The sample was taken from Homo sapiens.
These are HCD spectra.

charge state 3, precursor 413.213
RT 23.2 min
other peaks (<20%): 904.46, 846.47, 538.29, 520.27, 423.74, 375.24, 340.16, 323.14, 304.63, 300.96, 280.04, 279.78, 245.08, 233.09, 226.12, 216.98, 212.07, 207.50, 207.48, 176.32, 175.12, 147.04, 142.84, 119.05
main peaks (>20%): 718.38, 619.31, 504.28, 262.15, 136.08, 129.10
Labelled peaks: y1 +R (175.12); y2 +S (262.15); y3 +I (375.24); y4 +E (504.28); y5 +D (619.31); y6 +V (718.38); y7 +K (846.47); y7++ (423.74); internal-DE (245.08); Imm-Y (136.08)
Top candidate: YNNKVDEISR [confident]
Molecular formula: C52H84N16O19
Monoisotopic mass: 1236.6099 Da
Bond coverage: 7 of 9
Protein match: Cathepsin K (CTSK, P43235)
Residues: 37-46
Precursor neutral mass: 1236.617 Da